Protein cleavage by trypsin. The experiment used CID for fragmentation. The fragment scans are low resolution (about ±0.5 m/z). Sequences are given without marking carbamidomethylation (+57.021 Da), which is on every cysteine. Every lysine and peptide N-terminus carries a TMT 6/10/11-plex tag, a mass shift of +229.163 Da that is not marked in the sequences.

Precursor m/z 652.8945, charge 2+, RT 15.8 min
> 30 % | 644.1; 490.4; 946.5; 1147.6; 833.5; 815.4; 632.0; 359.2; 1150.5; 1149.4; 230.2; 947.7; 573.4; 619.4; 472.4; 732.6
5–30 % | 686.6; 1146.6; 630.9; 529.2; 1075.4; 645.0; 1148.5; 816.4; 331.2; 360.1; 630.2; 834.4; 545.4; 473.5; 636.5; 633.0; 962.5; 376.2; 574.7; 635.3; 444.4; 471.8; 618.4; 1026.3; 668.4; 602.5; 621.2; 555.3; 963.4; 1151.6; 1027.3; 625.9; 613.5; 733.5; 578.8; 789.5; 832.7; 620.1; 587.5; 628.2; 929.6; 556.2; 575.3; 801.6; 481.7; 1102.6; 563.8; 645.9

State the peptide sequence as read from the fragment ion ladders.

Precursor neutral mass is 1303.774 Da (m/z 652.8945, charge state 2+).

y ladder from the C-terminus, baseline water + proton = 19.018:
y1 376.2: +357.2 = K(+229.16)
y2 490.4: +114.2 = N
y3 619.4: +129.0 = E
y4 732.6: +113.2 = L/I
y5 833.5: +100.9 = T
y6 946.5: +113.0 = L/I
MH+ - last y ion: 358.3 = E with the terminal +229.16

b ladder (N-terminus first), start = proton (1.007):
b1 359.2: +358.2 = E with the terminal +229.16
b2 472.4: +113.2 = L/I
b3 573.4: +101.0 = T
b4 686.6: +113.2 = L/I
b5 815.4: +128.8 = E
Interval from the last b ion to the full peptide (MH+ less H2O): 471.4 = a mass that would fit K(+229.16) + N

The peptide assignment is EITLENK, for which the calculated mass is 1303.775 Da. Note that the steps do not separate L from I.

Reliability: 99%
Ion assignments:
ion	m/z
a1	331.2
b1	359.2
b1 iso1	360.1
y1	376.2
a2	444.4
b2	472.4
y2	490.4
a3	545.4
b3-H2O	555.3
b3	573.4
y3	619.4
p-H2O++	644.1
b4-H2O	668.4
b4	686.6
y4	732.6
y4 iso1	733.5
b5	815.4
b5 iso1	816.4
y5	833.5
y5 iso1	834.4
y6	946.5
y6 iso1	947.7